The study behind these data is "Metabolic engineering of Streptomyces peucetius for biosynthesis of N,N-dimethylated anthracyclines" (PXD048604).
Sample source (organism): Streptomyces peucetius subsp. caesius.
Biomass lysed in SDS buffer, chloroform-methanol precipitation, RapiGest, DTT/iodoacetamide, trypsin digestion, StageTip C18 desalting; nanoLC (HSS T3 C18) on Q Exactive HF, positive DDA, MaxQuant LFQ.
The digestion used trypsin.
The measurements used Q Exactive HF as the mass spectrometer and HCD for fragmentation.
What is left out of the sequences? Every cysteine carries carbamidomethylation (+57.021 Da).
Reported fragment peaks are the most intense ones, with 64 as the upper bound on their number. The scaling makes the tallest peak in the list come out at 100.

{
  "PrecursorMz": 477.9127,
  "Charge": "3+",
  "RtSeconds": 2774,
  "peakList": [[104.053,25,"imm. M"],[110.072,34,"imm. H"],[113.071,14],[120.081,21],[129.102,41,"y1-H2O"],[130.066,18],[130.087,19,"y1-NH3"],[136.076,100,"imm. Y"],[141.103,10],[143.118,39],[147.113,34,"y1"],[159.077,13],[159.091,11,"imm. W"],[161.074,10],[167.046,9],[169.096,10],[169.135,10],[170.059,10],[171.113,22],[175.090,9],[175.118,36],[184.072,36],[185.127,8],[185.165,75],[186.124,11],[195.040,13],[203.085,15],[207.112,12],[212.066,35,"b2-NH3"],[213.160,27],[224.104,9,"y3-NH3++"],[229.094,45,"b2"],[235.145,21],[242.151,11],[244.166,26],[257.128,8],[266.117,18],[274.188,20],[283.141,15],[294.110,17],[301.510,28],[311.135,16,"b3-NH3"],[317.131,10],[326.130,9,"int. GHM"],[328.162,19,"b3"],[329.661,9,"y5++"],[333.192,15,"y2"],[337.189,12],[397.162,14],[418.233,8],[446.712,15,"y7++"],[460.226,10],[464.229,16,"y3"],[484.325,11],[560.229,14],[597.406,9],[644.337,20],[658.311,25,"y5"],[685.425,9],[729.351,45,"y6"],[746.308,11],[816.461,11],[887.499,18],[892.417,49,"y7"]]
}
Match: NNVLVYAGHMWK (0.99)
Precursor error: +2.4 ppm | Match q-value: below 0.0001 | From protein: 3-isopropylmalate dehydrogenase (leuB, A0ABY6IC86) | Residues: 187-198 | Taxon: Streptomyces peucetius